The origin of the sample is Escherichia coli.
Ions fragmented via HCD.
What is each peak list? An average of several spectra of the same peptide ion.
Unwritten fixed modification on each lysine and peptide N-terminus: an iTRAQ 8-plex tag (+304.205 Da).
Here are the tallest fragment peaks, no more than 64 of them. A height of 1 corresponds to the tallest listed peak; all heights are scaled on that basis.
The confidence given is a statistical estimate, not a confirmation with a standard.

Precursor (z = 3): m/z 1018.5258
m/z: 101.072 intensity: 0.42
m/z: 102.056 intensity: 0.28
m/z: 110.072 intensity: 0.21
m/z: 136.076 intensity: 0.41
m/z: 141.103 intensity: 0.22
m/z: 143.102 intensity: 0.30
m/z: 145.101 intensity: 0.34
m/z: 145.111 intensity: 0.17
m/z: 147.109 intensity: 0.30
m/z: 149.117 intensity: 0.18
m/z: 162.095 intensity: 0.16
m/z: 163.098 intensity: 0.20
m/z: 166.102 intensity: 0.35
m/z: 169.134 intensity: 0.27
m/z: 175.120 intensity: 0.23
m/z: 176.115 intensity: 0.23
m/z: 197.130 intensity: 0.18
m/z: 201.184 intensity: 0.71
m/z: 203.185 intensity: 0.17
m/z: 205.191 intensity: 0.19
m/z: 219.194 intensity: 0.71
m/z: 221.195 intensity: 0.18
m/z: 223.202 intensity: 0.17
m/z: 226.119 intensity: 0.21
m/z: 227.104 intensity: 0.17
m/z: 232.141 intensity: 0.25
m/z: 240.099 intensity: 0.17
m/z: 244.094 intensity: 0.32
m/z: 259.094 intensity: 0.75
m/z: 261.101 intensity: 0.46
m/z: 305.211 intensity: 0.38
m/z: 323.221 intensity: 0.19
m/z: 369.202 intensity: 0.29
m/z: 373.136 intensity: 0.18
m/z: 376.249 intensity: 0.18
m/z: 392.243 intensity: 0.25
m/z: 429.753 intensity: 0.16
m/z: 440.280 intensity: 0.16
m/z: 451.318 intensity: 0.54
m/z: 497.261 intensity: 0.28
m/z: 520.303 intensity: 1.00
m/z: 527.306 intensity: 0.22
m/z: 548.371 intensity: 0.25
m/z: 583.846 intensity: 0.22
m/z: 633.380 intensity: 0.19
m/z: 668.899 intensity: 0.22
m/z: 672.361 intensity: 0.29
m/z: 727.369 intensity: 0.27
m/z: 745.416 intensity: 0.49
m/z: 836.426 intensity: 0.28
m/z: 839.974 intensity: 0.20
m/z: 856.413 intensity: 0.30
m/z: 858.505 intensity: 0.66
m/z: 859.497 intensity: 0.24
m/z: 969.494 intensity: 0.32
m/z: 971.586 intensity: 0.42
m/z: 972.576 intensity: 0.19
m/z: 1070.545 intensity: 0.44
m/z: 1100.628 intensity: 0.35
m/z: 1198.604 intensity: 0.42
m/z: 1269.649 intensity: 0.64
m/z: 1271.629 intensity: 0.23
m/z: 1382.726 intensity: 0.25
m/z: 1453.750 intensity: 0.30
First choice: SQPGALIENEEQALAQTLEMVQHGR
Estimated confidence: 99%
Next best: none found
Formula: C122[13C]7H213N38[15N]O44S
Theoretical neutral mass: 3052.5555 Da
Explained intensity: 47%
Matched peaks: 520.303 [b(2)], 858.505 [b(6)], 1269.649 [y(11)], 745.416 [b(5)], 1070.545 [y(9)], 101.072 [Imm-Q], 971.586 [b(7)], 1198.604 [y(10)], 305.211 [tag ion], 1100.628 [b(8)], 969.494 [y(8)], 856.413 [y(7)], 1453.750 [y(13)], 369.202 [y(3)], 102.056 [Imm-E], 497.261 [y(4)], 727.369 [y(6)], 392.243 [b(1)], 1382.726 [y(12)], 232.141 [y(2)], 859.497 [b(6) 13C], 175.120 [y(1)], 110.072 [Imm-H], 226.119 [PGA internal], 972.576 [b(7) 13C], 373.136 [ENE internal]